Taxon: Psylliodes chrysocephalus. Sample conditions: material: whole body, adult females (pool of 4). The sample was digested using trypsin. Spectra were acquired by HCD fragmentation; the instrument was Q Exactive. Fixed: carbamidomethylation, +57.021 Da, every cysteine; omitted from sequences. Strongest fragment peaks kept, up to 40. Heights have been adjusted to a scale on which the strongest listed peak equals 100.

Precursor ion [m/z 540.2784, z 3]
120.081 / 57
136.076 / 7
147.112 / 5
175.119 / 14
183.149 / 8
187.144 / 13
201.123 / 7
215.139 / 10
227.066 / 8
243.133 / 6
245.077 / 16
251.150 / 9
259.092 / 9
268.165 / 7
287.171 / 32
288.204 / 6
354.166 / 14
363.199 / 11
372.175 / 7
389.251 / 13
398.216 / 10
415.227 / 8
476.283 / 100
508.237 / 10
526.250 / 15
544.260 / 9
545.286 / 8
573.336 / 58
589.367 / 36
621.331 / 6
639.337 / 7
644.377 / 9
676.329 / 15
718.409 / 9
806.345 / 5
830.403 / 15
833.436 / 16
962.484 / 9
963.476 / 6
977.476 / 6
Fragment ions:
* 175.119 = y_1
* 187.144 = internal TI-28
* 201.123 = internal IS
* 215.139 = internal TI
* 227.066 = internal ED-18
* 243.133 = internal EL
* 245.077 = internal ED
* 259.092 = b_2
* 288.204 = y_2
* 354.166 = b_3-18
* 372.175 = b_3
* 389.251 = y_3
* 476.283 = y_4
* 526.250 = b_5-18
* 544.260 = b_5
* 589.367 = y_5
* 639.337 = b_6-18
* 718.409 = y_6
* 833.436 = y_7
* 962.484 = y_8
Top candidate: EELATIEDEISTLR (prob. 0.99)
Chemical formula: C68H115N17O28 | Calculated monoisotopic mass: 1617.8097 Da | Error: +2.2 ppm | Intensity explained: 53% | Backbone bonds with an ion: 11 of 13 | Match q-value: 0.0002 | From protein: Tumor protein D54 (PSYICH_LOCUS259, A0A9P0CBI6) | Organism: Psylliodes chrysocephalus